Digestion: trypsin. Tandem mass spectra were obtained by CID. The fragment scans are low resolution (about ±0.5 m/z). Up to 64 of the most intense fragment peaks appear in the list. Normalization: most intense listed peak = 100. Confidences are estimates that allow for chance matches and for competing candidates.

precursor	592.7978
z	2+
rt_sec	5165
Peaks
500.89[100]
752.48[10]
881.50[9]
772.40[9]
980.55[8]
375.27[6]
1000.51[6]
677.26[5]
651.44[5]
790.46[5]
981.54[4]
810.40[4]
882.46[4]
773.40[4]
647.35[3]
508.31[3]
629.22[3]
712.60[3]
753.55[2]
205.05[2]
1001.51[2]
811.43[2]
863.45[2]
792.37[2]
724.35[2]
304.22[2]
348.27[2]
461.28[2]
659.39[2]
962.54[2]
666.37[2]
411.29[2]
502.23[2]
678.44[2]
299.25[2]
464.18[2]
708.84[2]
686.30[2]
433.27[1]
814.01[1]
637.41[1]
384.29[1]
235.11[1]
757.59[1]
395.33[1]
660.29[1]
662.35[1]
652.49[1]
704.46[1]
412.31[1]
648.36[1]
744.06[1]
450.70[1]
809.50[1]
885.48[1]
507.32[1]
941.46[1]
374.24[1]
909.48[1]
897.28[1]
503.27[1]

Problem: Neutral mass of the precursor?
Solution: (m/z − 1.00728) × 2 = 1183.581 Da.

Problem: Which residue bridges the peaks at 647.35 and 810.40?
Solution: The residue mass of tyrosine (Y) is 163.06, which matches the gap of 163.05.

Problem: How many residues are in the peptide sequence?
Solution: Length: 10 residues.

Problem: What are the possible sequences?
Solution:
#1 GM(ox)VETLYSIR (prob. 0.90)

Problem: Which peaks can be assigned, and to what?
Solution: y3 = 375.27, y5 = 651.44, y6 = 752.48, y7 = 881.50, y8 = 980.55, b2 = 205.05, b6 = 647.35, b7 = 810.40, y7-H2O = 863.45, b6-H2O = 629.22, b6 13C = 648.36, y5 13C = 652.49, y6 13C = 753.55, b7 13C = 811.43, y7 13C = 882.46, y8 13C = 981.54

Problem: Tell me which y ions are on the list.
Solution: y3, y5, y6, y7 and y8.

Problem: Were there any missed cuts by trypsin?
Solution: No missed cleavages.